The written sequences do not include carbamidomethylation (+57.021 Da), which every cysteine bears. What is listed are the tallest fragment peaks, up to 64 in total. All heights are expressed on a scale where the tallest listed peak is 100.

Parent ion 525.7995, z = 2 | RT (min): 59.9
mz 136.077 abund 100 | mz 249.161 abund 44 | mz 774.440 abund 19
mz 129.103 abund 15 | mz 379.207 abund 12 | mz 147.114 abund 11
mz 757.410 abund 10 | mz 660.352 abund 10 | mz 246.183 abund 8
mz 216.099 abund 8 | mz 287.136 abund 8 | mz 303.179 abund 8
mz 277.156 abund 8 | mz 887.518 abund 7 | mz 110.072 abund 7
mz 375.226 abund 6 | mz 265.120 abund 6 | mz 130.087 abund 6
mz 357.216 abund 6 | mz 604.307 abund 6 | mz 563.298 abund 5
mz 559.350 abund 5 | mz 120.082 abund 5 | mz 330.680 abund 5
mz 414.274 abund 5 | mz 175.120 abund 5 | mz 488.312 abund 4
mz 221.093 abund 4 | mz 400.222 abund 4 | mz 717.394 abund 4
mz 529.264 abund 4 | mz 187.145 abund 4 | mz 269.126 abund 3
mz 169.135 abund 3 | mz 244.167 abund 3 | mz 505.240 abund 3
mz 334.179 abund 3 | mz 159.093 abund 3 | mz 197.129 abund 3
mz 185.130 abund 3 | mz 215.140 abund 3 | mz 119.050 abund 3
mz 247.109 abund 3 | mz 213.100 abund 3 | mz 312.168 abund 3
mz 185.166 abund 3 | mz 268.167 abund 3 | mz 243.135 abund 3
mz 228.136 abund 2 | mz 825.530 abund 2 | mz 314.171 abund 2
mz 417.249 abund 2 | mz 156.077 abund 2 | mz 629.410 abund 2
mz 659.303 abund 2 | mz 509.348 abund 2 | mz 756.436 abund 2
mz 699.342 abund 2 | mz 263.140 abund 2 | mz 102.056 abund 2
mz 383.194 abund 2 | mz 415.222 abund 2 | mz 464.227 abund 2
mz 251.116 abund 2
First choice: YLNTAIEVK
Estimated probability: 99%
Modified residues: none
Formula: C48H79N11O15
Calculated monoisotopic mass: 1049.5757 Da
Intensity explained: 69%
Bonds covered: 7 of 8
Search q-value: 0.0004
Fragment matches: 136.077 is Imm-Y | 249.161 is a2 | 774.440 is y7 | 129.103 is y1-H2O | 379.207 is y7-NH3^2 | 147.114 is y1 | 757.410 is y7-NH3 | 246.183 is y2 | 216.099 is internal NT | 287.136 is internal NTA | 277.156 is b2 | 887.518 is y8 | 375.226 is y3 | 130.087 is y1-NH3 | 357.216 is y3-H2O | 559.350 is y5 | 488.312 is y4 | 400.222 is internal LNTA | 269.126 is internal NTA-H2O | 185.130 is internal AI | 215.140 is internal IE-CO | 243.135 is internal IE | 228.136 is internal LN | 314.171 is internal AIE | 756.436 is y7-H2O | 102.056 is Imm-E | 415.222 is internal TAIE

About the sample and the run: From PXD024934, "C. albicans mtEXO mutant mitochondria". The biological material was derived from Candida albicans. Isolated mitochondria; filter-aided sample preparation with trypsin digestion on 30 kDa spin filters; LC-MS/MS on an LTQ Orbitrap Elite. Recorded for this sample: material: isolated mitochondria; extract: FASP trypsin digest. The enzyme used for digestion was trypsin. Fragmentation was carried out by HCD, with LTQ Orbitrap Elite as the instrument.